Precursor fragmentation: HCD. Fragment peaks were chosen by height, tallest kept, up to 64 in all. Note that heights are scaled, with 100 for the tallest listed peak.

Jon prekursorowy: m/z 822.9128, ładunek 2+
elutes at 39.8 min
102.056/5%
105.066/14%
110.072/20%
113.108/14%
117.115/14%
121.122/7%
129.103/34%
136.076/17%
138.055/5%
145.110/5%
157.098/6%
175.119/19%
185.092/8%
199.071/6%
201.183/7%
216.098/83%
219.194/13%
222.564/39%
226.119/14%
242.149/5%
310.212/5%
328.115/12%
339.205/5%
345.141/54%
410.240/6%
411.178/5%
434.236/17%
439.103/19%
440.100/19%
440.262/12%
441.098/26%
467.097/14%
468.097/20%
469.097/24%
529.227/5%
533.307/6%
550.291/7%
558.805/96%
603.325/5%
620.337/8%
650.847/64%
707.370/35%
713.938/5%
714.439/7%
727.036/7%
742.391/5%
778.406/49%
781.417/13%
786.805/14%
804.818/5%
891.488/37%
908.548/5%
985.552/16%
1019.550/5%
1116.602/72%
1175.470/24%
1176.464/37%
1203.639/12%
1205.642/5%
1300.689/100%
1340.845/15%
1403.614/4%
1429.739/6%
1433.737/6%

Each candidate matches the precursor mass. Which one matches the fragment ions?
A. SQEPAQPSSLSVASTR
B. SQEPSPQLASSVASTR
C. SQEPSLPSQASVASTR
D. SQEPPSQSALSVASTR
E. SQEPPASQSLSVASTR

Answer: B

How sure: secure
Assignments:
imm E	102.056
PS-CO internal	157.098
y1	175.119
PS internal	185.092
b2-NH3	199.071
b2	216.098
PQ internal	226.119
QL internal	242.149
b3-NH3	328.115
PQL internal	339.205
b3	345.141
PQLA internal	410.240
y4	434.236
b5	529.227
y5	533.307
y11-NH3^2	550.291
y11^2	558.805
y6	620.337
y13^2	650.847
y7	707.370
y8	778.406
y9	891.488
y10	1019.550
y11	1116.602
y12	1203.639
y13	1300.689
y14	1429.739